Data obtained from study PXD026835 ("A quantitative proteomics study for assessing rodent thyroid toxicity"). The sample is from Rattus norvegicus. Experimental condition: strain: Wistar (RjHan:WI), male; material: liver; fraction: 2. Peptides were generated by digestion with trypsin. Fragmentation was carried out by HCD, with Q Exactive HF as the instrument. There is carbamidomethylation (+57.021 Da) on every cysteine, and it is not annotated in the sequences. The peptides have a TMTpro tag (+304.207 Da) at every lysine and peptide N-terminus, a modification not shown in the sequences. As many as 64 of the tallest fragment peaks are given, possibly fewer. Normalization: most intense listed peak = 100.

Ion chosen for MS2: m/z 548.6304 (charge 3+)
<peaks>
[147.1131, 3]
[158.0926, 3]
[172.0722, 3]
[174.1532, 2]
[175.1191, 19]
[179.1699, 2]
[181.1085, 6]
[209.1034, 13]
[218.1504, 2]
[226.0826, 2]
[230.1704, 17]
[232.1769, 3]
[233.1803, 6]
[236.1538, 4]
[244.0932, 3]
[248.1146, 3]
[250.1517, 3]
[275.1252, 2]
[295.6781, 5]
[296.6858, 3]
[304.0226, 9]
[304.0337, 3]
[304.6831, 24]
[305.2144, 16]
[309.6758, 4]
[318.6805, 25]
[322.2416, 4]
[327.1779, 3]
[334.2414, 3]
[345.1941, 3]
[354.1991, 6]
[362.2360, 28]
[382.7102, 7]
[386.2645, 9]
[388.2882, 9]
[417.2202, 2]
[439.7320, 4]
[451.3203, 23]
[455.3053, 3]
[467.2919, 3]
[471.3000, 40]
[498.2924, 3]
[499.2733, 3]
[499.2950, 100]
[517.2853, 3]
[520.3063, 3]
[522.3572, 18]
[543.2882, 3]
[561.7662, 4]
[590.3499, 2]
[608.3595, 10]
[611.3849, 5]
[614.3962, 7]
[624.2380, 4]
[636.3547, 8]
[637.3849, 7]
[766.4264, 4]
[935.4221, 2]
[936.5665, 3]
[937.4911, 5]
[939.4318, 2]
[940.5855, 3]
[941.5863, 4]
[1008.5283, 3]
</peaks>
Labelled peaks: {"499.2950": "b2", "471.3000": "a2", "362.2360": "b1", "318.6805": "b3++", "451.3203": "y1", "522.3572": "y2", "305.2144": "whole tag", "209.1034": "HA internal", "608.3595": "a3", "636.3547": "b3", "637.3849": "y3", "382.7102": "b5++", "354.1991": "b4++", "181.1085": "HA-CO internal", "937.4911": "y6", "439.7320": "b6++", "309.6758": "b3-H2O++", "766.4264": "y4", "561.7662": "b8++", "1008.5283": "y7", "345.1941": "b4-H2O++", "244.0932": "NE internal", "334.2414": "a1", "172.0722": "GN internal", "250.1517": "b2++", "275.1252": "HH internal", "226.0826": "NE-H2O internal"}
Suggested sequence: GHHAGNEDAK, probability 99%
Molecular formula: C57[13C]14H112N18[15N]4O22; Calculated monoisotopic mass: 1642.8673 Da; Mass error: +1.3 ppm; Explained intensity: 65%; Bond coverage: 9 of 9; Source protein: Pyrroline-5-carboxylate reductase 3 (Pycr3, Q5PQJ6); Order taken from the database: none